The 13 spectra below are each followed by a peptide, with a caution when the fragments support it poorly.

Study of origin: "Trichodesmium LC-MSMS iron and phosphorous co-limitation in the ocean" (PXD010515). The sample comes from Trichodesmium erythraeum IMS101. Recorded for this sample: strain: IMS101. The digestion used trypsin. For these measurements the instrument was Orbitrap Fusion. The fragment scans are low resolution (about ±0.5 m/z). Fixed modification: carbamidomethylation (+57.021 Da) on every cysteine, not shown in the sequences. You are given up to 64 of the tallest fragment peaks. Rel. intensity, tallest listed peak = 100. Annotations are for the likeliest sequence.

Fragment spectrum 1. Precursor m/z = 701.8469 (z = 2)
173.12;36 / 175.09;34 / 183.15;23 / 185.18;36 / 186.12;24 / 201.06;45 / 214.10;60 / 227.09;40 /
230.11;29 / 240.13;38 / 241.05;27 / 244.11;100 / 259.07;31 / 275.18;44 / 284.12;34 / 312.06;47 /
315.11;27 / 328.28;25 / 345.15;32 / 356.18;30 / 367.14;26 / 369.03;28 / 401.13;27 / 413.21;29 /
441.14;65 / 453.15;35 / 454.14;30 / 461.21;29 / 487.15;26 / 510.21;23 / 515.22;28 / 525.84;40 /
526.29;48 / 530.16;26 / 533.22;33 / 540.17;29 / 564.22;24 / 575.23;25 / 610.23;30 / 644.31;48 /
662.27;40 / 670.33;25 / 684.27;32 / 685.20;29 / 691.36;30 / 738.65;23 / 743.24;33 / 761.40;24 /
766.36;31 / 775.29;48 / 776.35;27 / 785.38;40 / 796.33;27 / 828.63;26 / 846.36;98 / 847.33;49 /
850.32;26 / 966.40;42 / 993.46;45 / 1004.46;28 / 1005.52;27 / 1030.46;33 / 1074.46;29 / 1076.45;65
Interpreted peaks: a2 (230.11); b2-18 (240.13); y2 (244.11); b3-17 (312.06); y3 (315.11); b4-17 (441.14); y5-18 (515.22); y5 (533.22); b5-17 (540.17); b6-18 (610.23); y6 (662.27); y7 (775.29); y7 M+1 (776.35); y8 (846.36); y8 M+1 (847.33); y10 (1074.46)
Top hit: QEAEVAIEMSAPK (confident, 99%)
Precursor mass error: -1.2 ppm; Intensity explained: 31%; Order not fixed by the main ion series: Q1-A3, E4-V5, M9-S10, P12-K13

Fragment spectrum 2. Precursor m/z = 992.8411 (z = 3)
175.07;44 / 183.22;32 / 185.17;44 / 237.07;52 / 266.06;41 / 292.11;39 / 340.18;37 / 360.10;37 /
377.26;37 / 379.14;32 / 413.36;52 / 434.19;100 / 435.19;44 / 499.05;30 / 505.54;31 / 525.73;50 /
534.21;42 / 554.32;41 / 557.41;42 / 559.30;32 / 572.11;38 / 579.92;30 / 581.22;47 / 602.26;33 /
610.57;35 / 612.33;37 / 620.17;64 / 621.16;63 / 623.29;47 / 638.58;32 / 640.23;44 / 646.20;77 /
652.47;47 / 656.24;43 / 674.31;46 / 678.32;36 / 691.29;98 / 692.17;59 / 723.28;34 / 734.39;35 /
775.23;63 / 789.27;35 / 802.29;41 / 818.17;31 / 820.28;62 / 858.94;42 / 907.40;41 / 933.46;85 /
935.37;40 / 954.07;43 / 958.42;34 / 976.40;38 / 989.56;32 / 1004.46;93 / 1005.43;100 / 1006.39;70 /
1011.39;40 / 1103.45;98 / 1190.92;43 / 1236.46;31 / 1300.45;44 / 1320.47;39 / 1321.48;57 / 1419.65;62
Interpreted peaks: y1 (175.07); y3 (377.26); y4 (434.19); y5 (620.17); y6 (691.29); b14^2 (723.28); y7 (820.28); b9 (907.40); y8 (933.46); y9 or b10 (1004.46); y10 or b11 (1103.45)
Top hit: [Gln->pyro-Glu]-QGVPSVQNNPVLTQLVESVALEAWGSDR (fairly confident, 90%)
Precursor mass error: +0.9 ppm; Intensity explained: 25%; Order not fixed by the main ion series: Q1-N9, P10-Q14, L15-A20, S26-D27

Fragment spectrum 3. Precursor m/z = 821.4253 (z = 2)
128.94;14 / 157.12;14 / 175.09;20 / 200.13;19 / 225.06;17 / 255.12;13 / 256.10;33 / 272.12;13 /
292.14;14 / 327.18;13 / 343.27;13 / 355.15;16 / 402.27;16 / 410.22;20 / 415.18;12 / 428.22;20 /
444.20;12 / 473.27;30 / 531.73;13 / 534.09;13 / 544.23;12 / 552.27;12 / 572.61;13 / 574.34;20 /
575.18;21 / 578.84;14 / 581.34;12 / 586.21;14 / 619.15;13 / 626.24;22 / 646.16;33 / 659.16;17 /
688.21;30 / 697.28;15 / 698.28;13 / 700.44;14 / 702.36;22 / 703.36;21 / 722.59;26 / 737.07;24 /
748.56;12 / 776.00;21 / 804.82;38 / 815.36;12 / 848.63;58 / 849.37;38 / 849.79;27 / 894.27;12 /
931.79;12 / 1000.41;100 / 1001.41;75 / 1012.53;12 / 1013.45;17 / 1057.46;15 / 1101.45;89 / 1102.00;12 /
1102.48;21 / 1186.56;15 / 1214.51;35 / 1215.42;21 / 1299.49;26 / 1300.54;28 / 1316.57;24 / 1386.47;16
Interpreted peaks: b2 (157.12); y1 (175.09); b3 (256.10); y2-18 (272.12); b4 (327.18); b5-18 (410.22); b5 (428.22); y5 (646.16); y8 (1000.41); y8 M+1 (1001.41); y9 (1101.45); y10 (1214.51); y10 M+1 (1215.42)
Top hit: GVVATLTPEQLNEDR (confident, 99%)
Precursor mass error: -0.6 ppm; Intensity explained: 34%; Order not fixed by the main ion series: G1-V2, P8-Q10, L11-D14

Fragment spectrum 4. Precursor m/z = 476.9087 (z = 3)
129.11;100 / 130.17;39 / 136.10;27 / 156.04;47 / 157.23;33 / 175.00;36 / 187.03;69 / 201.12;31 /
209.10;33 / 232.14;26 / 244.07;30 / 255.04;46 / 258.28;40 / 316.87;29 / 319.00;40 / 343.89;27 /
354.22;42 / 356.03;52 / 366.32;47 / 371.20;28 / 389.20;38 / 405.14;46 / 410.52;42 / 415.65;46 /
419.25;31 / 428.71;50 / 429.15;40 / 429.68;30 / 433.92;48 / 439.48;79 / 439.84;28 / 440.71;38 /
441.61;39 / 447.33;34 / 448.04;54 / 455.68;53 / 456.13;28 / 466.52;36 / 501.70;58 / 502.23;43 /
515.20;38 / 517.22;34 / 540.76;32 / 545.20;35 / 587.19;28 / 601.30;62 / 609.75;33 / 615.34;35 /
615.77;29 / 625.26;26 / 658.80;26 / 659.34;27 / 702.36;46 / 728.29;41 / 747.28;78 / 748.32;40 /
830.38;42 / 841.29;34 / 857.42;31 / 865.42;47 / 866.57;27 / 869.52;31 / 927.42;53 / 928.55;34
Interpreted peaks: y1-18 (129.11); imm(Y) (136.10); y3-18 (371.20); y3 (389.20); y8^2 (501.70); y10^2 (609.75); y11^2 (658.80); y6 (702.36); b7 (841.29); y7 (865.42); y7 M+1 (866.57)
Top hit: LPSEHYNQALEK (confident, 99%)
Precursor mass error: -0.2 ppm; Intensity explained: 18%; Order not fixed by the main ion series: S3-E4, Q8-A9, L10-K12

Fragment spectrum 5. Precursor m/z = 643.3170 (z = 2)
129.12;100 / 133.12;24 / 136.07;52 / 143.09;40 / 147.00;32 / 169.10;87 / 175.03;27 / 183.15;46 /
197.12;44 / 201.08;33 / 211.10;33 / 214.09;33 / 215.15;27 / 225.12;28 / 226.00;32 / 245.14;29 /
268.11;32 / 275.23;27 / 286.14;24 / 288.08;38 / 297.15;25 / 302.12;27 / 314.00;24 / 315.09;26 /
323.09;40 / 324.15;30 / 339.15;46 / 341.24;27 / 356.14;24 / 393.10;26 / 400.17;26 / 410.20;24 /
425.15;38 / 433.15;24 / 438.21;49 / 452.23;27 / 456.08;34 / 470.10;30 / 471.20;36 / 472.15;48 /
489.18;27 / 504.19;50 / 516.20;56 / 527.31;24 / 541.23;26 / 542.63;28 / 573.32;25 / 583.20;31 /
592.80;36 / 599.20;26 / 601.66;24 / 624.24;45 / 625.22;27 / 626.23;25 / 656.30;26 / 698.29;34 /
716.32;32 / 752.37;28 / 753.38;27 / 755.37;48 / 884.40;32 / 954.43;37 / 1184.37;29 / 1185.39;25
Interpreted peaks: y2 (133.12); b3 (288.08); y5-18 (356.14); y6 (471.20); b5 (516.20); b7-18 (698.29); b7 (716.32); y9-18 (752.37)
Top hit: DGDEVSIVPAVAGG (fairly confident, 90%)
Precursor mass error: -0.2 ppm; Intensity explained: 12%; Order not fixed by the main ion series: D1-D3, E4-V5, S6-I7, P9-A12

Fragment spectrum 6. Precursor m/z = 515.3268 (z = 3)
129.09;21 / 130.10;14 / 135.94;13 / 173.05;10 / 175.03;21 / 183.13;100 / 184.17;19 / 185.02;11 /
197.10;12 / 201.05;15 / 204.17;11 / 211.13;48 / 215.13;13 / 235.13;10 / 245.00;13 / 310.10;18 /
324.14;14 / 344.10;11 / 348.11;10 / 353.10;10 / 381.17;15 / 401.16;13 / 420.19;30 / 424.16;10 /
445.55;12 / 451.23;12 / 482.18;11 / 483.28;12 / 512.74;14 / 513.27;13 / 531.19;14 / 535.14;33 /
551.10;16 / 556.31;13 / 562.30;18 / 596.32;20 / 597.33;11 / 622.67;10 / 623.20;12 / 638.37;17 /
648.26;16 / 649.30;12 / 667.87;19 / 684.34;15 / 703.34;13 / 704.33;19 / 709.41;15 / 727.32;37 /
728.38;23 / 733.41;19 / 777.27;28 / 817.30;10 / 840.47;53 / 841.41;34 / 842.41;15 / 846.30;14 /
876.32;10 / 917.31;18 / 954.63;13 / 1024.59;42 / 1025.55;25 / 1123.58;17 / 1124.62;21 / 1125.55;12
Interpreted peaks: y1-18 (129.09); a2 (183.13); y2 (204.17); b2 (211.13); y13^3 (445.55); y10^2 (512.74); y11^2 (562.30); y13^2 (667.87); b7 (704.33); y7 (727.32); y8 (840.47); y8 M+1 (841.41); y10 (1024.59); y10 M+1 (1025.55); y11 (1123.58)
Top hit: PLPIVAIIGRPNVGK (fairly confident, 90%)
Precursor mass error: -1.6 ppm; Intensity explained: 39%; Order not fixed by the main ion series: P1-L2, P3-I4, A6-I7, G9-V13, G14-K15

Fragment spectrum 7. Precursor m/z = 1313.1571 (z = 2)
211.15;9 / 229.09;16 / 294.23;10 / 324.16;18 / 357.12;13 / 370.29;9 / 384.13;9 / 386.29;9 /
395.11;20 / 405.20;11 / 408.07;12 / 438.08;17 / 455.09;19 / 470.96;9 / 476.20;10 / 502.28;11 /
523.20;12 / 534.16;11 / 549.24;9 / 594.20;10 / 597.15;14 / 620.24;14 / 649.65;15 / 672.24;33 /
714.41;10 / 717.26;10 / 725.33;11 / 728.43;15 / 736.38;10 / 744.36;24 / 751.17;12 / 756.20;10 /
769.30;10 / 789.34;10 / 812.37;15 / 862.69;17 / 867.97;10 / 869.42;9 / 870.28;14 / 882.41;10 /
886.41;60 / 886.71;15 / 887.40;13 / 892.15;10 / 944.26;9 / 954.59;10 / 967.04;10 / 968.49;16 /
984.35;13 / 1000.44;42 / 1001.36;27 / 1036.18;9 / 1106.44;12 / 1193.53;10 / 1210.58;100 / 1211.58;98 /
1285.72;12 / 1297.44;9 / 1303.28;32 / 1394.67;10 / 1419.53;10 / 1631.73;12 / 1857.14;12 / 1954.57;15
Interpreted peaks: b6 (672.24); b7 (769.30); y6 (789.34); y7-17 (869.42); b8 (882.41); y7 (886.41); y17-18^2 (968.49); y8 (1000.44); y8 M+1 (1001.36); y10-17 (1193.53); y10 (1210.58)
Top hit: TVNNQDPIIASFDPINPTNNWVR (fairly confident, 90%)
Precursor mass error: +0.5 ppm; Intensity explained: 30%; Order not fixed by the main ion series: T1-D6, I9-D13, P14-I15, T18-R23

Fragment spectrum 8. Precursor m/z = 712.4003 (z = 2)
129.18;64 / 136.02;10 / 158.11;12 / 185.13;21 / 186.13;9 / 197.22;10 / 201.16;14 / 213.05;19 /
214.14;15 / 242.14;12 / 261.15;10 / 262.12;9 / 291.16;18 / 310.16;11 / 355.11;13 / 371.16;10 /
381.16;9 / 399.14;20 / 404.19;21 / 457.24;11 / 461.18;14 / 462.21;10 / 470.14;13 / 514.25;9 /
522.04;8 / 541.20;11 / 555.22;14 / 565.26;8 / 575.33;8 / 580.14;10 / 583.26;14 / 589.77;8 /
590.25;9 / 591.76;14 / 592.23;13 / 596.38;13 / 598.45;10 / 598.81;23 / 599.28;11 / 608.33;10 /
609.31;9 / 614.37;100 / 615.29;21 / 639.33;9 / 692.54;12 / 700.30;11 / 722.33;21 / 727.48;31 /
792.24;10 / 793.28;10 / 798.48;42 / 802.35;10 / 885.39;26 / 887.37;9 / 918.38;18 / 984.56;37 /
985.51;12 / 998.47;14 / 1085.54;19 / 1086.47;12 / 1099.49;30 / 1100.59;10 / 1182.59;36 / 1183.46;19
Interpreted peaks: y1-18 (129.18); imm(Y) (136.02); b2 (242.14); y2 (261.15); y4 (461.18); y5-18 (590.25); y10^2 (591.76); y5 (608.33); b11^2 or y11-18^2 (639.33); y6 (722.33); b7-18 (798.48); y7 (885.39); y8 (998.47); y9 (1085.54); y9 M+1 (1086.47); y10 (1182.59); y10 M+1 (1183.46)
Top hit: KIPSLYNFSLNK (confident, 99%)
Precursor mass error: -0.7 ppm; Intensity explained: 31%; Order not fixed by the main ion series: K1-I2, S9-L10, N11-K12

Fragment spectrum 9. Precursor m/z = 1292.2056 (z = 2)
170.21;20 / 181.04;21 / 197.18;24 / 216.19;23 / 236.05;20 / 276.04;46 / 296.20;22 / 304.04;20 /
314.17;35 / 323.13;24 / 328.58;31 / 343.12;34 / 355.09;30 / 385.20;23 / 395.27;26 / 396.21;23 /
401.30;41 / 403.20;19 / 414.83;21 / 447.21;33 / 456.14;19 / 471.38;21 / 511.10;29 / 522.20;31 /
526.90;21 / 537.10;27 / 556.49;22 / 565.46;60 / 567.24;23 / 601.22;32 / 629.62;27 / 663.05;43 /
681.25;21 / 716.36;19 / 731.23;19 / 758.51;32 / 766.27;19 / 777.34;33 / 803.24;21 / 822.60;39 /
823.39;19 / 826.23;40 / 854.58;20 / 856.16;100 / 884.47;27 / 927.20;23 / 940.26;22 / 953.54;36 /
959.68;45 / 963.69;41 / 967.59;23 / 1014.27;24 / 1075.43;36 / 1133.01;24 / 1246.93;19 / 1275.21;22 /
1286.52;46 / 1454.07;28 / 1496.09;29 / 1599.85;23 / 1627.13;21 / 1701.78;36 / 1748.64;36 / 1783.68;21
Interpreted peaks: b3-18 (296.20); b3 (314.17); a4 (385.20); b4-18 (395.27); y3 (401.30); b9-17 (967.59); y9 (1075.43); y14 (1599.85)
Top hit: LLSVINDQTPVQEAFIIADDILR (tentative, 60%)

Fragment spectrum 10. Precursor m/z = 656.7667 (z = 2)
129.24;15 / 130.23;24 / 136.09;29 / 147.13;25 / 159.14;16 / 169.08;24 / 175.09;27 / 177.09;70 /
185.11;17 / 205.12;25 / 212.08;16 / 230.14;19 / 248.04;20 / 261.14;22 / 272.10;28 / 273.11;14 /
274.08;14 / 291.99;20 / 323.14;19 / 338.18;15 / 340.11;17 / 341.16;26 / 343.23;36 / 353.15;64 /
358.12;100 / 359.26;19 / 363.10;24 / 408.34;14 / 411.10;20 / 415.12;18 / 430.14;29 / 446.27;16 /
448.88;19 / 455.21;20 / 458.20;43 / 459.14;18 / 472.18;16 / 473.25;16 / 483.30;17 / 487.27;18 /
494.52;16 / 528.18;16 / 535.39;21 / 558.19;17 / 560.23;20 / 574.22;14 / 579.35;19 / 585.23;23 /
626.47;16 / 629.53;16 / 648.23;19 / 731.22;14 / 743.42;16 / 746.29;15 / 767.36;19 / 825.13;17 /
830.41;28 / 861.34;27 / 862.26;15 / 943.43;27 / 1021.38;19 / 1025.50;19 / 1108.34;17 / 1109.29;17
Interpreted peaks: y1 (147.13); imm(W) (159.14); a2 (177.09); b2 (205.12); y2 (261.14); b3 (291.99); y3-17 (341.16); y3 (358.12); y3 M+1 (359.26); y4-18 (455.21); y4 (473.25); y5 (560.23); y6 (746.29); y7 (861.34); y7 M+1 (862.26); y8 (1021.38); y9 (1108.34)
Top hit: GFSCDWSDPNK (confident, 99%)
Precursor mass error: -0.1 ppm; Intensity explained: 32%; Order not fixed by the main ion series: G1-F2

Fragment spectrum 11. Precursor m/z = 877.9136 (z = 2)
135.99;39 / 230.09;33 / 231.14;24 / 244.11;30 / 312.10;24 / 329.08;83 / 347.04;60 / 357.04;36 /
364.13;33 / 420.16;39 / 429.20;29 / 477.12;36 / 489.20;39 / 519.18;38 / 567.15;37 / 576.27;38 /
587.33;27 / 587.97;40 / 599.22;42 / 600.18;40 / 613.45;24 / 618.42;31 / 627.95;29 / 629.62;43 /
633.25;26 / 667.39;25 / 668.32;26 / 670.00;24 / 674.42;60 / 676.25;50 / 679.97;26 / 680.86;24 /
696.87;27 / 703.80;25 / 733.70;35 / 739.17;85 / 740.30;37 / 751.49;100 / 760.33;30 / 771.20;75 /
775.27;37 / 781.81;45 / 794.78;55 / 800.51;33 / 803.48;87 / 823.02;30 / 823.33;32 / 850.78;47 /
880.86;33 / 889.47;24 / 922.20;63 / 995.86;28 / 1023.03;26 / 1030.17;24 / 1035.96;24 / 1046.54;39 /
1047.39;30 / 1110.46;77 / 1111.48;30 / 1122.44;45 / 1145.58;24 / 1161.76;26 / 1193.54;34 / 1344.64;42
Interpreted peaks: b2-18 (230.09); b3-18 (329.08); b3 (347.04); y5 (489.20); y6 (576.27); y10 (1110.46); y10 M+1 (1111.48)
Top hit: CSVAQVSNWM[Oxidation]STAVAK (fairly confident, 90%)
Precursor mass error: -0.1 ppm; Intensity explained: 14%; Order not fixed by the main ion series: C1-V3, A4-V6, S7-M10, T12-K16

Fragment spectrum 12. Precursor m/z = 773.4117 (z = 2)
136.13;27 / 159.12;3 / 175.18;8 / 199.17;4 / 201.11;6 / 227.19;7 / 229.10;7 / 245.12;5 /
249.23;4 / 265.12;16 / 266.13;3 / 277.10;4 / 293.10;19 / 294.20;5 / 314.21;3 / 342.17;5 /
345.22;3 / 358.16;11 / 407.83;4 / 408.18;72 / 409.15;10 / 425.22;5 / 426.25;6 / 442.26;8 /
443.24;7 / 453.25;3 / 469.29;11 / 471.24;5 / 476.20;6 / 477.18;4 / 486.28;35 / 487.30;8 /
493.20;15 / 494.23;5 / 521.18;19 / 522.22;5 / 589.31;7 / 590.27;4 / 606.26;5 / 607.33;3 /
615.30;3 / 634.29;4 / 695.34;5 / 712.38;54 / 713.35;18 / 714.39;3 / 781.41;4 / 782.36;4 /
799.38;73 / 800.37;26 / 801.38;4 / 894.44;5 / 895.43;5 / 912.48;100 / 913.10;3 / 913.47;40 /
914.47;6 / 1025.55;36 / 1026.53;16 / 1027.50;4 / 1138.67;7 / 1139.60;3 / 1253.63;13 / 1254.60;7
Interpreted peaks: y1 (175.18); a2 (265.12); b2 (293.10); b3 (408.18); b3 M+1 (409.15); y4-17 (469.29); y4 (486.28); y4 M+1 (487.30); a4 (493.20); b4 (521.18); b4 M+1 (522.22); a5 (606.26); y5 (615.30); b5 (634.29); y6-17 (695.34); y6 (712.38); y6 M+1 (713.35); y7-18 (781.41); y7-17 (782.36); y7 (799.38); y7 M+1 (800.37); y8-18 (894.44); y8 (912.48); y9 (1025.55); y9 M+1 (1026.53); y10 (1138.67); y11 (1253.63); y11 M+1 (1254.60)
Top hit: YEDLILSPEPTLR (confident, 99%)
Precursor mass error: +0.1 ppm; Intensity explained: 72%; Order not fixed by the main ion series: Y1-E2, P10-L12

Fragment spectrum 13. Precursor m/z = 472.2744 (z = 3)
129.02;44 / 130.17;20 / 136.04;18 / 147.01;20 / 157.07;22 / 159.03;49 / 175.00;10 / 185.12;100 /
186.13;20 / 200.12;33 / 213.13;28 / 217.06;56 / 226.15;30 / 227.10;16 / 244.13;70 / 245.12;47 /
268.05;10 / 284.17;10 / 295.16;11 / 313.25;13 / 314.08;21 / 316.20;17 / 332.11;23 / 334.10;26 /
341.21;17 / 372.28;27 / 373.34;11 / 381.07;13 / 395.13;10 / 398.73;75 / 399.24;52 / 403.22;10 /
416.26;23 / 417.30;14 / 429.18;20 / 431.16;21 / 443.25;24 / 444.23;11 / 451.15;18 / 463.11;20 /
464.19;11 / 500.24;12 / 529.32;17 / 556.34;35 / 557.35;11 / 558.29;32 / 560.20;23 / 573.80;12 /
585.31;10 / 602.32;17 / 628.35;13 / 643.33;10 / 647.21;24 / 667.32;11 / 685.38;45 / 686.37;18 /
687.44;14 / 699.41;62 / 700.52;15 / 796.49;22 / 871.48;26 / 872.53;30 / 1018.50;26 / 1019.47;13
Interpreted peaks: y1-18 (129.02); y1 (147.01); imm(W) (159.03); a2 (185.12); b2 (213.13); y2-18 (226.15); y2 (244.13); y3 (372.28); y4 (443.25); y5 (556.34); y5 M+1 (557.35); y9^2 (558.29); y10^2 (602.32); y6 (685.38); y6 M+1 (686.37); y7 (871.48); y8 (1018.50); y8 M+1 (1019.47)
Top hit: IVSPFWEIAKPK (confident, 99%)
Precursor mass error: -0.5 ppm; Intensity explained: 39%; Order not fixed by the main ion series: I1-V2